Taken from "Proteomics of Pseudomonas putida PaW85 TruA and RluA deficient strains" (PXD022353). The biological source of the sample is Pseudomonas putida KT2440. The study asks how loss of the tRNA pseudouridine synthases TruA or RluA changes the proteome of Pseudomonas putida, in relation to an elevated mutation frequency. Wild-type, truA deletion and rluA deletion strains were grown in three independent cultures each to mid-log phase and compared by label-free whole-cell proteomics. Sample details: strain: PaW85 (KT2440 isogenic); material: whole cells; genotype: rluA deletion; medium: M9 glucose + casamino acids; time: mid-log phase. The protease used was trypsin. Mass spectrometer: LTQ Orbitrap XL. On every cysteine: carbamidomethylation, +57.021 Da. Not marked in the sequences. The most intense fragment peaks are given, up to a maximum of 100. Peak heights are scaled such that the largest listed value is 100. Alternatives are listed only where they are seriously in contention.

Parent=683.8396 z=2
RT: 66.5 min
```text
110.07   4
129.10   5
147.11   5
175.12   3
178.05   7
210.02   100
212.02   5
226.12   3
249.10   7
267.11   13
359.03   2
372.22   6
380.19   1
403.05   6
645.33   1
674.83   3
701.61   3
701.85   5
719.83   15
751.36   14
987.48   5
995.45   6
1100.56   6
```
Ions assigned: 175.12 = y1; 645.33 = y5; 987.48 = y8; 1100.56 = y9; 267.11 = b2; 380.19 = b3; 249.10 = b2-H2O; 674.83 = precursor-H2O++; 110.07 = H immonium
Likeliest peptide: EHLNEVIENNR
Confidence: 90%
Calculated monoisotopic mass: 1365.6637 Da
Mass error: +0.7 ppm
Share of listed intensity explained: 20%
Neutral mass: 1365.665 Da
Order not shown by the fragments: E1-H2, N4-V6, I7-N10